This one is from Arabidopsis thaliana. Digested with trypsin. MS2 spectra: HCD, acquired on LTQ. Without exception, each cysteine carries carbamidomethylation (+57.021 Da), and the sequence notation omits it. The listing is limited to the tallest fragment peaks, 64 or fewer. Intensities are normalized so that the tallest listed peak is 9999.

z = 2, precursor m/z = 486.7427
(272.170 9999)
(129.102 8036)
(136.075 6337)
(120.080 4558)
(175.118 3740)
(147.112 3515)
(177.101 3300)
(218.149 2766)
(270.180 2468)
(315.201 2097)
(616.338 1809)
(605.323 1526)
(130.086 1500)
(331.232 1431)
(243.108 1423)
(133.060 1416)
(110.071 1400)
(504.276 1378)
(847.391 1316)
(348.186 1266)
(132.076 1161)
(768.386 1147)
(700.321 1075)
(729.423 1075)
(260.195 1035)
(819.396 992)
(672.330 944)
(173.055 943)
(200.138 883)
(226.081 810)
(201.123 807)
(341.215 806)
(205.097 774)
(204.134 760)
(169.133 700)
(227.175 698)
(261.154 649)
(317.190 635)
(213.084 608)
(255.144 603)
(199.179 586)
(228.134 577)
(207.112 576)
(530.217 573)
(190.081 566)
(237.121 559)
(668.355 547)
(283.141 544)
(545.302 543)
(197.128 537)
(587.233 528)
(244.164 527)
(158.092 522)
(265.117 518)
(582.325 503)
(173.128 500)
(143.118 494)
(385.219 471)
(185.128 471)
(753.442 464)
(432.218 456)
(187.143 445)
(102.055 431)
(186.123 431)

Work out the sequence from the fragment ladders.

The neutral mass calculated from the precursor m/z 486.7427 and charge 2+ is 971.471 Da.

Reading from the C-terminal end, the y series starts at water plus a proton (19.018):
y1 147.112: +128.094 = K
y2 204.134: +57.022 = G
y3 261.154: +57.020 = G
y4 348.186: +87.032 = S
y 504.276: +156.090 = possibly R, or G + V
y 605.323: +101.047 = T
y 768.386: +163.063 = Y
Delta (MH+ - last y): 204.09 = possibly F + G

Result: [204.09]YT[156.090]SGGK, incomplete where a mass is shown.

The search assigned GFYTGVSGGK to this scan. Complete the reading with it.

204.09: GF, 204.090 by calculation
156.090: GV, 156.090 by calculation
Total: 971.471 Da calculated, 971.471 Da from the precursor.

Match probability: 99%
Peaks accounted for:
120.08 → F immonium
129.10 → y1-H2O
130.09 → y1-NH3
136.08 → Y immonium
147.11 → y1
177.10 → a2
186.12 → y2-H2O
204.13 → y2
205.10 → b2
261.15 → y3
348.19 → y4
504.28 → y6
605.32 → y7
768.39 → y8